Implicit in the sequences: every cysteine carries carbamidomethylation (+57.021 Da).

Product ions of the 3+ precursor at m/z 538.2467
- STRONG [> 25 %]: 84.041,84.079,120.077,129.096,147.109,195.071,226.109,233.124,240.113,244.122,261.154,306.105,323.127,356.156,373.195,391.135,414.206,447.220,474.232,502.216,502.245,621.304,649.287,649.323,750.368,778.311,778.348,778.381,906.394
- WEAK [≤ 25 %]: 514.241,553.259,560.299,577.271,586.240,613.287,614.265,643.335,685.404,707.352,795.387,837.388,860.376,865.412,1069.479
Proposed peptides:
1. TRDEFEQM[Oxidation]IADNK - 0.99
Molecular formula: C66H105N19O26S | Precursor mass error: -1.0 ppm | Explained intensity: 37% | Cleavages seen: 7 of 12 | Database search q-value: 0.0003 | Order not shown by the fragments: T1-E4, A10-D11, N12-K13
Fragment matches: 84.079 imm(K-NH3), 261.154 y2, 356.156 b3-NH3, 447.220 y4, 474.232 a4, 502.216 b4, 560.299 y5, 643.335 y6-CH4SO, 649.287 b5, 707.352 y6, 778.348 b6, 906.394 b7

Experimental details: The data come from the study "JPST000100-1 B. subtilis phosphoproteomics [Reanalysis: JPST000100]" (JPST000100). The sample was obtained from Bacillus subtilis. The sample: extract: phosphopeptide enrichment. Proteins were digested with trypsin. Mass spectrometer used: TripleTOF 5600.